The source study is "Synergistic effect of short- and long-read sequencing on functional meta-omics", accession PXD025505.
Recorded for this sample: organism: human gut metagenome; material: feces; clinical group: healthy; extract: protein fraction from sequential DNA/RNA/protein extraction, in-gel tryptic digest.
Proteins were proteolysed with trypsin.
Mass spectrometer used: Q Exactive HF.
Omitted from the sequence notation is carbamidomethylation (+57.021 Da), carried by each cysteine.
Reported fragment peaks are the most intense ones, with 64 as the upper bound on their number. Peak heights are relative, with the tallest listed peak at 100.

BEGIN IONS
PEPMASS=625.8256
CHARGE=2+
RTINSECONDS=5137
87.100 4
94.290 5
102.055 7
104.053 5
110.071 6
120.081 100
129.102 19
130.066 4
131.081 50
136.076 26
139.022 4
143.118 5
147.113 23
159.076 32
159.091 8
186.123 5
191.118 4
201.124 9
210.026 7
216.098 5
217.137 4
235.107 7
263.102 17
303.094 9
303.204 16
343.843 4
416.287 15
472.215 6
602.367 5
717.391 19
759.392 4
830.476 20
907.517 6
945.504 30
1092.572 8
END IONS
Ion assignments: 147.11 [y1 +K], 303.20 [y3 +GV], 416.29 [y4 +I], 602.37 [y5 +W], 717.39 [y6 +D], 830.48 [y7 +I], 945.50 [y8 +D], 1092.57 [y9 +F], 159.08 [b2 +SA], 129.10 [y1-H2O], 131.08 [a2], 235.11 [int FD-CO], 263.10 [int FD], 120.08 [imm. F], 159.09 [imm. W]
Ranking:
1. SAFDIDWIGVK - 99%
Mass error: +1.9 ppm | Matched intensity: 74% | Backbone bonds with an ion: 8 of 10 | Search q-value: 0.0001 | Measured neutral mass: 1249.637 Da | Stretches of unproven order: S1-A2, G9-V10